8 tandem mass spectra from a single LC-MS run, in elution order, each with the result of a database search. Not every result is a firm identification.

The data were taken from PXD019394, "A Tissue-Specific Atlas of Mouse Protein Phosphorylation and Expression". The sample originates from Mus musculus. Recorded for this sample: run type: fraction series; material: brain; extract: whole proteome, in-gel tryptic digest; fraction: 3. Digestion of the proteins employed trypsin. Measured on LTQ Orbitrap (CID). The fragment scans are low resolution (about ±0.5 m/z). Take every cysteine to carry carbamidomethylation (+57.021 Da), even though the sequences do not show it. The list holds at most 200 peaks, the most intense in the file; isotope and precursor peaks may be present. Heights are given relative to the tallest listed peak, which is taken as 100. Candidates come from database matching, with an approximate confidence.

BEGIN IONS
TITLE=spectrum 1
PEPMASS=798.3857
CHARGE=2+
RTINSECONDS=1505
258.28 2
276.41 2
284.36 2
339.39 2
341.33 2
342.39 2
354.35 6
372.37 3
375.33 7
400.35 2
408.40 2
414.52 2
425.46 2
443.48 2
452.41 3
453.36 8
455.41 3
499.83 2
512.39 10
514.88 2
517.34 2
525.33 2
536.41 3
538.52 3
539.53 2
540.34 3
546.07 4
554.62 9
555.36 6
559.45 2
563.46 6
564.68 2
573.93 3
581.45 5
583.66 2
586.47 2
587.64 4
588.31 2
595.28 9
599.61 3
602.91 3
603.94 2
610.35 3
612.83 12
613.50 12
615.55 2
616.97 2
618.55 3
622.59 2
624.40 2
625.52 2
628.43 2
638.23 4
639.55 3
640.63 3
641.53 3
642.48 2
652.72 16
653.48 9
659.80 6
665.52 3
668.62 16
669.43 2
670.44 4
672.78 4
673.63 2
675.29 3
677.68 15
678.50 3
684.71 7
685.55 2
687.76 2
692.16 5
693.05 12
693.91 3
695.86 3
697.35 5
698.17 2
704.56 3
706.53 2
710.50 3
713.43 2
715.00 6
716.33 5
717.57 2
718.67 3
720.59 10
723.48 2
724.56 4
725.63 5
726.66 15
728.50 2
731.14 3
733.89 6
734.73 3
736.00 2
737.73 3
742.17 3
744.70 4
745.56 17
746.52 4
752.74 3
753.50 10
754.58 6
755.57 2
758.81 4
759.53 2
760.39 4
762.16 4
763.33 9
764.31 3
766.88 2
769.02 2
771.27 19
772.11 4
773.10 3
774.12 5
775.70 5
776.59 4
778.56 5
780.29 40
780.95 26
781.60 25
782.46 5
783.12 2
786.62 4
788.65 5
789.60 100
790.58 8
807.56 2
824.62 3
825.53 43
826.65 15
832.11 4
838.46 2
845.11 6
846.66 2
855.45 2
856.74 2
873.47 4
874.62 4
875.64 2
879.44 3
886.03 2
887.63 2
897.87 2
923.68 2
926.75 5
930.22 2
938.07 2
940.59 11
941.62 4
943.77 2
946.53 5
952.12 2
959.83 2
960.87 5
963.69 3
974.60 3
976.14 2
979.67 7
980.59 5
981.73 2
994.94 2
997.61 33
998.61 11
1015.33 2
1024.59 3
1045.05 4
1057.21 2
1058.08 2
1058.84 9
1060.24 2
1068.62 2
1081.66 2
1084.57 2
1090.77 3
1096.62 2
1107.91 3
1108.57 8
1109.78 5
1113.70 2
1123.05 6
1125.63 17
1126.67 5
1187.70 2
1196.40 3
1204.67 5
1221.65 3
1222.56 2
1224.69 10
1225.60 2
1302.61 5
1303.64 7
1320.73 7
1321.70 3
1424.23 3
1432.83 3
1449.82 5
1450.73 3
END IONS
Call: ELEVQGN[Deamidated]GQQHVEK
P(correct): 98%
Also possible: none
Mods: deamidation on N7
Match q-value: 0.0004
Source protein: Plexin-A2 (Plxna2, P70207)
Fragment ions: 375.33 is y3+, 512.39 is y4+, 825.53 is y7+, 940.59 is y8+, 997.61 is y9+, 1125.63 is y10+, 1224.69 is y11+, 612.83 is y11++, 677.68 is y12++, 372.37 is b3+, 1084.57 is b10+, 1221.65 is b11+, 1320.73 is b12+, 258.28 is y2-H2O+, 1108.57 is y10-NH3+, 668.62 is y12-H2O++, 354.35 is b3-H2O+, 453.36 is b4-H2O+, 581.45 is b5-H2O+, 753.50 is b7-H2O+, 1303.64 is b12-NH3+, 789.60 is precursor-H2O++, 754.58 is b7-H2O+ M+1, 826.65 is y7+ M+1, 941.62 is y8+ M+1, 998.61 is y9+ M+1, 1126.67 is y10+ M+1, 1222.56 is b11+ M+1, 1225.60 is y11+ M+1, 1321.70 is b12+ M+1

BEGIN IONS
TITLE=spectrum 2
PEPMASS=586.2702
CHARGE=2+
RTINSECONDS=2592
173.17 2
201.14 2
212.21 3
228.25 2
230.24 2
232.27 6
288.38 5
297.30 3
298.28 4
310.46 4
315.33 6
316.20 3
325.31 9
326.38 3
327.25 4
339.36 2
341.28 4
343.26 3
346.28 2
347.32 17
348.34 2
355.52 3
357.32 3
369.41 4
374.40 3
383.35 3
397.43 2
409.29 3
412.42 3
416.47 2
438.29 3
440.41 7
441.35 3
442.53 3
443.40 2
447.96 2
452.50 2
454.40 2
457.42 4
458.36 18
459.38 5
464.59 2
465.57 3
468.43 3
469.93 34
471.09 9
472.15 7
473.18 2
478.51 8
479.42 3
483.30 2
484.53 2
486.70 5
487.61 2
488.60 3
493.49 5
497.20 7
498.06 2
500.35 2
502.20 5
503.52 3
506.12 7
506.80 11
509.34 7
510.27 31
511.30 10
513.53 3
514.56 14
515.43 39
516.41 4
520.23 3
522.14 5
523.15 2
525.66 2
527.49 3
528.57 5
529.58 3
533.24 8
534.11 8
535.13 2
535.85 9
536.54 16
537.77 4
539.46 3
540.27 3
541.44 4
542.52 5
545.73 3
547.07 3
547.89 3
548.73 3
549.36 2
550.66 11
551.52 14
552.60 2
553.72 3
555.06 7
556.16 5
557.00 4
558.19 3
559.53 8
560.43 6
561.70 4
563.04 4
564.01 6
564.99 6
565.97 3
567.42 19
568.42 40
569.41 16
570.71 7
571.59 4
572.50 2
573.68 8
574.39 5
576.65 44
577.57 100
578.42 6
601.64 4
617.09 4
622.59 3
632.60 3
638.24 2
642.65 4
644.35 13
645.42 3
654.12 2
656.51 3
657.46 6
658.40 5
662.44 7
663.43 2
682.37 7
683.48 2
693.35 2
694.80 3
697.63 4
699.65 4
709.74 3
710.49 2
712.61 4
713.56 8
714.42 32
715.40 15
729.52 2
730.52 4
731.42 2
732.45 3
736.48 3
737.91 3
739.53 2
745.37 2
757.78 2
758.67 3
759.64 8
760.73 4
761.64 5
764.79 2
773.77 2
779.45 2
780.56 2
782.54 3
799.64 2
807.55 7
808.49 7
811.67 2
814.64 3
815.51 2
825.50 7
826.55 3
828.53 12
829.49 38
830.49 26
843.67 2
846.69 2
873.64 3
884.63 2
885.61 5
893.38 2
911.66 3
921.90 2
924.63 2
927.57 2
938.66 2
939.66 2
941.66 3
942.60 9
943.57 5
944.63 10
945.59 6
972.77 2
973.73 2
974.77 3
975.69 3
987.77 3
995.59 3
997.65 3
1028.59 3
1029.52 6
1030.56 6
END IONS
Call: AASLDGFYN[Deamidated]GR
P(correct): 98%
Also possible: none
Mods: deamidation on N9
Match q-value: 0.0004
Source protein: Seizure protein 6 (Sez6, Q7TSK2)
Fragment ions: 232.27 is y2+, 347.32 is y3+, 510.27 is y4+, 657.46 is y5+, 714.42 is y6+, 829.49 is y7+, 942.60 is y8+, 230.24 is b3+, 458.36 is b5+, 662.44 is b7+, 825.50 is b8+, 997.65 is b10+, 212.21 is b3-H2O+, 325.31 is b4-H2O+, 644.35 is b7-H2O+, 315.33 is a4+, 515.43 is b6+ or y9++, 577.57 is precursor-H2O++, 459.38 is b5+ M+1, 511.30 is y4+ M+1, 645.42 is b7-H2O+ M+1, 663.43 is b7+ M+1, 715.40 is y6+ M+1, 826.55 is b8+ M+1, 830.49 is y7+ M+1, 943.57 is y8+ M+1

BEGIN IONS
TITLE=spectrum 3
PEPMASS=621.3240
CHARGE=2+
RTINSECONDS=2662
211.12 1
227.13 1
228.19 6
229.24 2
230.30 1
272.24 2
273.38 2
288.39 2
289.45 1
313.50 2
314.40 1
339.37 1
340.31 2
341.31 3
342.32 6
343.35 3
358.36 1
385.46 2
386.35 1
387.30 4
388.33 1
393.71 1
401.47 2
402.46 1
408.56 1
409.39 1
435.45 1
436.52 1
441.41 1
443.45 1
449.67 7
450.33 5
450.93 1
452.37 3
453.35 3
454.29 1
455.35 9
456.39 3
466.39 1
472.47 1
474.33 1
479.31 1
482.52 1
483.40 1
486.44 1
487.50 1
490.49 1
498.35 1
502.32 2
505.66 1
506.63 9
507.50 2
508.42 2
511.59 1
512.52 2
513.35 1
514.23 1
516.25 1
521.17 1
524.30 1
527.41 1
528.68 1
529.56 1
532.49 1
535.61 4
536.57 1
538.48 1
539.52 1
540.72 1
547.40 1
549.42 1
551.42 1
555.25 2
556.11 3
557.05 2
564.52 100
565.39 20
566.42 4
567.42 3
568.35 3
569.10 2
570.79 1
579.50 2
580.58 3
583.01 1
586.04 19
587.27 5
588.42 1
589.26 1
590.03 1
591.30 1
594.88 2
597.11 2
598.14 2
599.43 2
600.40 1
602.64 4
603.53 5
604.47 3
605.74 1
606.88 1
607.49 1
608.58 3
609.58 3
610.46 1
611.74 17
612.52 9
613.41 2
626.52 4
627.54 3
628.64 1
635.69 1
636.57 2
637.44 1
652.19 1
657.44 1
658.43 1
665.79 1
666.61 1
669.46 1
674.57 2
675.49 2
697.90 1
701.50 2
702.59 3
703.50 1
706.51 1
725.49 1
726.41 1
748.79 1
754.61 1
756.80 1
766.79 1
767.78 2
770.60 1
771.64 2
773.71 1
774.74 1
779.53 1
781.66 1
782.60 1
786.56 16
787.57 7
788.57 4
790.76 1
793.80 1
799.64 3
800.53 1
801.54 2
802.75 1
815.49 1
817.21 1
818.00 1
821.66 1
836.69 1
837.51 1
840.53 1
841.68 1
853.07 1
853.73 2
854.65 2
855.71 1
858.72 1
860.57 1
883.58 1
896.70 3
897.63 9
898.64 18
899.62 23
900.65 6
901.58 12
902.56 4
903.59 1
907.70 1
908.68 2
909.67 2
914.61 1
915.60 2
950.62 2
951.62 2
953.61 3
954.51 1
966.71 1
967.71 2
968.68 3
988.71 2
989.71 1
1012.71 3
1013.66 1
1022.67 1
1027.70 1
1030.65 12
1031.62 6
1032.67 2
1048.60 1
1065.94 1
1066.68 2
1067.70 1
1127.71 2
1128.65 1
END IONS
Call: LPEDCPQLLR as its M+1 isotope
P(correct): 99%
Also possible: none
Mods: only the fixed ones
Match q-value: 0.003
Source protein: Plexin-A4 (Plxna4, Q80UG2)
Fragment ions: 288.39 is y2+, 401.47 is y3+, 626.52 is y5+, 786.56 is y6+, 901.58 is y7+, 1030.65 is y8+, 564.52 is y9++, 455.35 is b4+, 953.61 is b8+, 1066.68 is b9+, 611.74 is precursor-H2O++, 456.39 is b4+ M+1, 787.57 is y6+ M+1, 902.56 is y7+ M+1, 954.51 is b8+ M+1, 1031.62 is y8+ M+1, 1067.70 is b9+ M+1

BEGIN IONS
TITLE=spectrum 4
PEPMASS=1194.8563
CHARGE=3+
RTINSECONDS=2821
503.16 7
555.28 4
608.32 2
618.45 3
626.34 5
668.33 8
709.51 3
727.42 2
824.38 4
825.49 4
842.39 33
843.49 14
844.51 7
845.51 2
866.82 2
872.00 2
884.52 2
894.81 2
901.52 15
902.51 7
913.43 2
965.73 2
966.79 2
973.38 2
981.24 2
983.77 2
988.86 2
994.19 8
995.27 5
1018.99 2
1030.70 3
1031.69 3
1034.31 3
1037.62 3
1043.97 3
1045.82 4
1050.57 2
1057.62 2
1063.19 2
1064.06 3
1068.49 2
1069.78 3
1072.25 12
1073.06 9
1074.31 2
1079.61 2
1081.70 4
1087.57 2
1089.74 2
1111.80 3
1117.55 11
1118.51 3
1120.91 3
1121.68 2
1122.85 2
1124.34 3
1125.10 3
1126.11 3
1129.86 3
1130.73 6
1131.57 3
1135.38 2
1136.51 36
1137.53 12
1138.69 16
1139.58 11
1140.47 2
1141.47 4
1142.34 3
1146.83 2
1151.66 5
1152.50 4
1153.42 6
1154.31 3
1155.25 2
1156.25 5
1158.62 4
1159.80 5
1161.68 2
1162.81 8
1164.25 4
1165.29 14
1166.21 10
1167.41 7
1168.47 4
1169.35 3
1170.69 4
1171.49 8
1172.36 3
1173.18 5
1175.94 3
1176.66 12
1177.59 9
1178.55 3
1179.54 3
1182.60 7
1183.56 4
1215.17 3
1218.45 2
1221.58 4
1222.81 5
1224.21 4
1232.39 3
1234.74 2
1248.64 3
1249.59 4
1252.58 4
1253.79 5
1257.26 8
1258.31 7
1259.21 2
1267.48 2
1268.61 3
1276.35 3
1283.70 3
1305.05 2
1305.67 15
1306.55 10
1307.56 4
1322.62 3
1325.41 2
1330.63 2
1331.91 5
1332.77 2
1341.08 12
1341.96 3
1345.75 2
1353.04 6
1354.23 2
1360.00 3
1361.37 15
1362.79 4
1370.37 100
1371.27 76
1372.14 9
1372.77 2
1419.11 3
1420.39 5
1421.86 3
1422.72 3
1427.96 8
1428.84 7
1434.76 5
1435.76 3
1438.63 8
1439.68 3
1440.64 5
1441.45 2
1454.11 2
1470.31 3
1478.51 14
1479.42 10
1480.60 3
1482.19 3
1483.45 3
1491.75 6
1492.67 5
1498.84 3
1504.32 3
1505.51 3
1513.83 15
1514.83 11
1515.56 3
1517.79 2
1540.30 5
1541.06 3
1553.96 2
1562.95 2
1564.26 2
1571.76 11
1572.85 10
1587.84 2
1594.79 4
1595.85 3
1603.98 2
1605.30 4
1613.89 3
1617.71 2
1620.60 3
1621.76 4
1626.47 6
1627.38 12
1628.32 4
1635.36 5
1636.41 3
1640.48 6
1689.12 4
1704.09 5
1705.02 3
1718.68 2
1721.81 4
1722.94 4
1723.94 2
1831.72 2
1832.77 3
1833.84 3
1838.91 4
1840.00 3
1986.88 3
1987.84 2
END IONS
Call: SSHQDATDPEALWGVHQ[Deamidated]TEADSTSEGPEDEAQR as its M+1 isotope
P(correct): 80%
Also possible: SSHQDATDPEALWGVHQTEADSTSEGPEDEAQR as its M+2 isotope, probability 10%
Deamidation and a 13C precursor both add about 1 Da.
Source protein: Inverted formin-2 (Inf2, Q0GNC1)
Fragment ions under the best match: 618.45 is y5+, 901.52 is y8+, 1117.55 is y10+, 1305.67 is y12+, 1491.75 is y14+, 1721.81 is y16+, 1478.51 is y27++, 1571.76 is y29++, 555.28 is b5+, 626.34 is b6+, 727.42 is b7+, 842.39 is b8+, 1068.49 is b10+, 1252.58 is b12+, 1438.63 is b13+, 1594.79 is b15+, 1341.08 is b25++, 608.32 is b6-H2O+, 824.38 is b8-H2O+, 1136.51 is y31+++ or b32+++, 843.49 is b8+ M+1, 902.51 is y8+ M+1, 1118.51 is y10+ M+1, 1306.55 is y12+ M+1, 1439.68 is b13+ M+1, 1492.67 is y14+ M+1, 1595.85 is b15+ M+1, 1722.94 is y16+ M+1

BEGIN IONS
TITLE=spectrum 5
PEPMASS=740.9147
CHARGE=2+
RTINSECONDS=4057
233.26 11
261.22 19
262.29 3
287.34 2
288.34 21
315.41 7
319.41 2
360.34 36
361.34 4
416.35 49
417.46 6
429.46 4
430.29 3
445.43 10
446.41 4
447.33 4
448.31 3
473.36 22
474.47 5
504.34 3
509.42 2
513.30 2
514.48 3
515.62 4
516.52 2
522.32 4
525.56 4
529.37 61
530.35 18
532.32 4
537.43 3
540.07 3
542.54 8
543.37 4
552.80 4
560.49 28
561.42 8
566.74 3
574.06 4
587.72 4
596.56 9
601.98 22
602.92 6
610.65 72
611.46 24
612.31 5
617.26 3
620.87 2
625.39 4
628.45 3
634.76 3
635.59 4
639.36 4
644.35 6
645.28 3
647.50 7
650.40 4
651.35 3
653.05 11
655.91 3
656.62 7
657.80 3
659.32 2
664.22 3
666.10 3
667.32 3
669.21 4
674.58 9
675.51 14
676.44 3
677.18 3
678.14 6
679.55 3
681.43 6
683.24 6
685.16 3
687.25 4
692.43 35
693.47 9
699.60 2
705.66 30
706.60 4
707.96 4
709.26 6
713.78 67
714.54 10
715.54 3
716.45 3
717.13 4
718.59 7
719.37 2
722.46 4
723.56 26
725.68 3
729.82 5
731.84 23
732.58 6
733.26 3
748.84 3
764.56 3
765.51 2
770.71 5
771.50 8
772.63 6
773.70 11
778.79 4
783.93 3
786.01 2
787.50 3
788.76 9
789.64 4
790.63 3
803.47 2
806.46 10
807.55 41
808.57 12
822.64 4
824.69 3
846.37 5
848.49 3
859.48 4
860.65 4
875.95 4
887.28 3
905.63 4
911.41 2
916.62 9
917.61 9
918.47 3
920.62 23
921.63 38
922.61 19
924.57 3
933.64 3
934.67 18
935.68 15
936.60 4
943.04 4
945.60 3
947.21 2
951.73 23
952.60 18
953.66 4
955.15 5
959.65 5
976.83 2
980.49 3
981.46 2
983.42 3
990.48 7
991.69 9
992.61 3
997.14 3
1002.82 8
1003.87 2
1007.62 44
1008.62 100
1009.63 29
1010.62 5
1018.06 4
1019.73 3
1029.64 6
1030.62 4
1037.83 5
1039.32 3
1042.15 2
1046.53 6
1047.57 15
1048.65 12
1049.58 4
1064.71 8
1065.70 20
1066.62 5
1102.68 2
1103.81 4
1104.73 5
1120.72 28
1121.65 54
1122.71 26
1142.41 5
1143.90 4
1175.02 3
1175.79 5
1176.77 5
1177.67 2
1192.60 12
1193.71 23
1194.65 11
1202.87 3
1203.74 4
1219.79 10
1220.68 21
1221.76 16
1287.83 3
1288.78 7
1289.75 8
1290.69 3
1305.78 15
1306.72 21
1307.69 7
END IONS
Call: FIVLSNN[Deamidated]YLQIR
P(correct): 65%
Also possible: FIVLSN[Deamidated]NYLQIR, probability 30%
Same sequence; the site is what is uncertain.
Source protein: Neural cell adhesion molecule 1 (Ncam1, P13595)
Fragment ions under the best match: 288.34 is y2+, 416.35 is y3+, 529.37 is y4+, 692.43 is y5+, 807.55 is y6+, 921.63 is y7+, 1008.62 is y8+, 1121.65 is y9+, 1220.68 is y10+, 261.22 is b2+, 360.34 is b3+, 473.36 is b4+, 560.49 is b5+, 1065.70 is b9+, 1193.71 is b10+, 1306.72 is b11+, 675.51 is y5-NH3+, 1203.74 is y10-NH3+, 771.50 is b7-H2O+, 1047.57 is b9-H2O+, 1288.78 is b11-H2O+, 1289.75 is b11-NH3+, 233.26 is a2+, 445.43 is a4+, 674.58 is b6+ or y5-H2O+, 361.34 is b3+ M+1, 417.46 is y3+ M+1, 474.47 is b4+ M+1, 530.35 is y4+ M+1, 676.44 is y5-NH3+ M+1, 693.47 is y5+ M+1, 808.57 is y6+ M+1, 922.61 is y7+ M+1, 1009.63 is y8+ M+1, 1066.62 is b9+ M+1, 1122.71 is y9+ M+1, 1194.65 is b10+ M+1, 1221.76 is y10+ M+1, 1290.69 is b11-NH3+ M+1, 1307.69 is b11+ M+1

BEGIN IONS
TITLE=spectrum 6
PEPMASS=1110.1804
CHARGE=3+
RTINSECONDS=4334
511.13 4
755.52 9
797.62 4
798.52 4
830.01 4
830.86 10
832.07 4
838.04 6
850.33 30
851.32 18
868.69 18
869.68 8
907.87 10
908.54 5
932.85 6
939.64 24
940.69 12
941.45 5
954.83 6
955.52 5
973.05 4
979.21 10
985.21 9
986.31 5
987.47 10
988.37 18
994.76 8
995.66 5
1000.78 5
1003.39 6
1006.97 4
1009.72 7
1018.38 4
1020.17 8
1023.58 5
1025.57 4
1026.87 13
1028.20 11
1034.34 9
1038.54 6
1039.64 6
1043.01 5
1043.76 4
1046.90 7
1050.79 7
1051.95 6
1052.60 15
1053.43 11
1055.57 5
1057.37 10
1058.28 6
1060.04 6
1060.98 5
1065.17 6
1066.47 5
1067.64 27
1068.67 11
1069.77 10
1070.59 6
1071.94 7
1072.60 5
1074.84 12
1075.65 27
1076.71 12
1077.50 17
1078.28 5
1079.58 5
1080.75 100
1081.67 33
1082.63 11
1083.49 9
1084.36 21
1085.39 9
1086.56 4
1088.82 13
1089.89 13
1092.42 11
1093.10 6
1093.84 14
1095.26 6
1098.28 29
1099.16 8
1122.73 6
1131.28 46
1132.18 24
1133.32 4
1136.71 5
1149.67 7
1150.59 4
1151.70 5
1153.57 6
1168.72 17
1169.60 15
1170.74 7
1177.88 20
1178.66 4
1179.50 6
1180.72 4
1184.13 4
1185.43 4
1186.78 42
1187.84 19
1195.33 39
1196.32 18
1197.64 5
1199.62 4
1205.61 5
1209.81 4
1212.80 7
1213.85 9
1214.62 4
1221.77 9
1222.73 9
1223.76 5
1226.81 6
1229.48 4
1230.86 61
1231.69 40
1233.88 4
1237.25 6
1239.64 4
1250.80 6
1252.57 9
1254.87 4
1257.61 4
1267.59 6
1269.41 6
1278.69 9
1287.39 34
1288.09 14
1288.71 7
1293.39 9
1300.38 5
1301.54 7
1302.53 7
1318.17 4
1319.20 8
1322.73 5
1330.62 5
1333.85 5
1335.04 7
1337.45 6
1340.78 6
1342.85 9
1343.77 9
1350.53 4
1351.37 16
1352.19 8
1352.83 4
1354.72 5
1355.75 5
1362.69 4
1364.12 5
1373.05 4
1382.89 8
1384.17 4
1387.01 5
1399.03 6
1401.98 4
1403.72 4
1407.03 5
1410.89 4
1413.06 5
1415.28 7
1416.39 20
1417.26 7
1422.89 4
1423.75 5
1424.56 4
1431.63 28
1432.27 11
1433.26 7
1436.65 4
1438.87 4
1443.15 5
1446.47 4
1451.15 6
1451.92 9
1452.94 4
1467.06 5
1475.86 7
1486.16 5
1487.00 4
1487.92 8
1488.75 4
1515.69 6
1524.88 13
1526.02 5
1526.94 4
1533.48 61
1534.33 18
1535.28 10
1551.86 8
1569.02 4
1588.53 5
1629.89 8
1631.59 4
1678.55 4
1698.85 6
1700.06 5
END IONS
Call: LLEAAEQLAQTGECDPEEIYQAAHQ[Deamidated]LEDR
P(correct): 65%
Also possible: LLEAAEQLAQTGECDPEEIYQ[Deamidated]AAHQLEDR, probability 20%
Same sequence; the site is what is uncertain.
Source protein: Triple functional domain protein (Trio, Q0KL02)
Fragment ions under the best match: 798.52 is y6+, 907.87 is y15++, 988.37 is y16++, 1052.60 is y17++, 1080.75 is y18++, 1287.39 is y22++, 1416.39 is y24++, 1451.92 is y25++, 755.52 is b7+, 868.69 is b8+, 939.64 is b9+, 1067.64 is b10+, 1168.72 is b11+, 1354.72 is b13+, 1629.89 is b15+, 1131.28 is b20++, 1195.33 is b21++, 1230.86 is b22++, 1221.77 is b22-H2O++, 1169.60 is b11+ M+1

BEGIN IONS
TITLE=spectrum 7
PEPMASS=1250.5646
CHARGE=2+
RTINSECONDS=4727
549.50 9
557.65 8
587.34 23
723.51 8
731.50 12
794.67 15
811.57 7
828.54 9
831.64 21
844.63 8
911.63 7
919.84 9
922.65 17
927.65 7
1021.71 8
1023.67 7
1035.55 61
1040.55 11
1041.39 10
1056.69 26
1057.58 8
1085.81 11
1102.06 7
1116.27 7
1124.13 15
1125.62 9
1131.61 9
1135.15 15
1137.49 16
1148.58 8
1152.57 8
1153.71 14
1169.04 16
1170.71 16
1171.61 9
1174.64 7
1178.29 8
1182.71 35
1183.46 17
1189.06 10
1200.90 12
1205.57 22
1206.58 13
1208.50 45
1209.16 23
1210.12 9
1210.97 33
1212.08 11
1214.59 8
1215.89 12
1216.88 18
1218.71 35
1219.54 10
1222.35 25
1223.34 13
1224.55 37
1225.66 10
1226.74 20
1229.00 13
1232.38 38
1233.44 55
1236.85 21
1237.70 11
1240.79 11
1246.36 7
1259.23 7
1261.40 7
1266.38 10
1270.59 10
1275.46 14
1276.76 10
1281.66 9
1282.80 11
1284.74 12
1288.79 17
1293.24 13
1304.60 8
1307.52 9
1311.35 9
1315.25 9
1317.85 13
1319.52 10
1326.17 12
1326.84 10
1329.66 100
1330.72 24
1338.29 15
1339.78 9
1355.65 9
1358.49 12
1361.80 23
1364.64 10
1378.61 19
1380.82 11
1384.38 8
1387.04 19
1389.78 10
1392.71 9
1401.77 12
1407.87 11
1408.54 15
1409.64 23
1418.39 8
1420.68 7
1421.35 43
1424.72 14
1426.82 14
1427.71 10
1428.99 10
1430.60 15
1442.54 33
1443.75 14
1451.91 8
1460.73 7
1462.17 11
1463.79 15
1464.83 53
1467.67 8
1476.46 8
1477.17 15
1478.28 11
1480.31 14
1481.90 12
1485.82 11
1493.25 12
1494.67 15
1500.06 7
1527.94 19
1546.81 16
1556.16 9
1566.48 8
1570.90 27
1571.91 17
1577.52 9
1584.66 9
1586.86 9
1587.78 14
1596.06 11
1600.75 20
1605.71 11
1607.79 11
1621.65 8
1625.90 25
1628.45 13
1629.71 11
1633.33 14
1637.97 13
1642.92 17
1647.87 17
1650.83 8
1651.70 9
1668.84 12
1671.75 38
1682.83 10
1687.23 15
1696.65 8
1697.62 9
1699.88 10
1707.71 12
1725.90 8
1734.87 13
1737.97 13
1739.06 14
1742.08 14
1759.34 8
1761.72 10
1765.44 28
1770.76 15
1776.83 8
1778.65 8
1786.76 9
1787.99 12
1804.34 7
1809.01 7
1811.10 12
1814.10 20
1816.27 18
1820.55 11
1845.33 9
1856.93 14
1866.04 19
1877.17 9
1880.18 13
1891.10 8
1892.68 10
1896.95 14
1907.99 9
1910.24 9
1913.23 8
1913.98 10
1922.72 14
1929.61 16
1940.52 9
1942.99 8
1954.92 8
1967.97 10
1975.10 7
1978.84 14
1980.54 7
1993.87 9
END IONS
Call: VCQPDEVTQIFFGFEDEPDAR as its M+1 isotope
P(correct): 99%
Also possible: none
Mods: only the fixed ones
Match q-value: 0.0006
Source protein: NFX1-type zinc finger-containing protein 1 (Znfx1, Q8R151)
Fragment ions: 587.34 is y5+, 831.64 is y7+, 1035.55 is y9+, 1182.71 is y10+, 1329.66 is y11+, 1442.54 is y12+, 1570.90 is y13+, 1671.75 is y14+, 828.54 is b7+, 1170.71 is b10+, 1317.85 is b11+, 1464.83 is b12+, 1668.84 is b14+, 811.57 is b7-NH3+, 911.63 is b8-H2O+, 1040.55 is b9-NH3+, 1650.83 is b14-H2O+, 1171.61 is b10+ M+1, 1330.72 is y11+ M+1, 1571.91 is y13+ M+1, 1651.70 is b14-H2O+ M+1

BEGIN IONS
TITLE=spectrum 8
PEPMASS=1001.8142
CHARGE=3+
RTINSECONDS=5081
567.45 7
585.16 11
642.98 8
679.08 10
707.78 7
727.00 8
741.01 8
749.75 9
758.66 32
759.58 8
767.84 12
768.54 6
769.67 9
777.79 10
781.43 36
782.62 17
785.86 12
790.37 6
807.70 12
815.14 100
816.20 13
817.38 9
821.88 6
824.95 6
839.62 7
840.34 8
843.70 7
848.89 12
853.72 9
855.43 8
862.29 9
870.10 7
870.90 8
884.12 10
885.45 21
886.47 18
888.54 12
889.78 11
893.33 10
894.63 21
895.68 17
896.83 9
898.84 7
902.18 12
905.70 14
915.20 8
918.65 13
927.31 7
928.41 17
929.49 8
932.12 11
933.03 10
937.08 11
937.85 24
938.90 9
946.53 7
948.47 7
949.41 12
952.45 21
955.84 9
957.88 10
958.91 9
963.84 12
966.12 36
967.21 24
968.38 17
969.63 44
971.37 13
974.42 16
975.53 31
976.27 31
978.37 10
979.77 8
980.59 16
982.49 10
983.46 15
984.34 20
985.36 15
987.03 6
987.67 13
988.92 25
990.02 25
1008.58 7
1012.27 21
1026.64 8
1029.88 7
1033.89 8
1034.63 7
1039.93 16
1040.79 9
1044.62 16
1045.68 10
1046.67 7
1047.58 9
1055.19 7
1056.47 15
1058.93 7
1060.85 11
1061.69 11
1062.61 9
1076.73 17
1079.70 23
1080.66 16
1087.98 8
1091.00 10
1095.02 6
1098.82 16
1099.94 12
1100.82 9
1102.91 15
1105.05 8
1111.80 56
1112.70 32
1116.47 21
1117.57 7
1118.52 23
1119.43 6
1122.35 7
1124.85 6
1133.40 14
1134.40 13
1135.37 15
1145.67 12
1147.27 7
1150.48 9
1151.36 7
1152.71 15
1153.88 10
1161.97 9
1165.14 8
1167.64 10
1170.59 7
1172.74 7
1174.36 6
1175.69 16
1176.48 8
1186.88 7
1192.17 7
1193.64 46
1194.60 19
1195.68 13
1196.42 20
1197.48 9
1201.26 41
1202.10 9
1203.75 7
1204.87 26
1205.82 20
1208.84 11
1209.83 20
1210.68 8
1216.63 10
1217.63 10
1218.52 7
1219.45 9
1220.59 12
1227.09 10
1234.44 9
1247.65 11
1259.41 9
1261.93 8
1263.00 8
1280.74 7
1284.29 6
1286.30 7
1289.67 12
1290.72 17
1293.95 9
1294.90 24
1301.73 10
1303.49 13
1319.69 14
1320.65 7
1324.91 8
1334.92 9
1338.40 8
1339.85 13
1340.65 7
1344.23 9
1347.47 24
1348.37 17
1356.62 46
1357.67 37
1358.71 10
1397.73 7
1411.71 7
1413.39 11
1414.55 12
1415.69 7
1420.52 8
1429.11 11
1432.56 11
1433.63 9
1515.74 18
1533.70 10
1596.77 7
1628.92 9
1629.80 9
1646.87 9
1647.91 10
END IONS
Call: ISVVWNDDDSSTLTIYNANIDDAGIYK as its M+1 isotope
P(correct): 65%
Also possible: ISVVWNDDDSSTLTIYN[Deamidated]ANIDDAGIYK, probability 15%
Deamidation and a 13C precursor both add about 1 Da.
Fragment ions under the best match: 781.43 is y7+, 894.63 is y8+, 1008.58 is y9+, 1079.70 is y10+, 1193.64 is y11+, 1356.62 is y12+, 1095.02 is y20++, 1152.71 is y21++, 1209.83 is y22++, 1044.62 is b9+, 1319.69 is b12+, 1533.70 is b14+, 1646.87 is b15+, 905.70 is b16++, 1055.19 is b19++, 1111.80 is b20++, 1290.72 is b24++, 1347.47 is b25++, 567.45 is b5-H2O+, 758.66 is b14-H2O++, 815.14 is b15-H2O++, 782.62 is y7+ M+1, 1045.68 is b9+ M+1, 1080.66 is y10+ M+1, 1194.60 is y11+ M+1, 1320.65 is b12+ M+1, 1357.67 is y12+ M+1, 1647.91 is b15+ M+1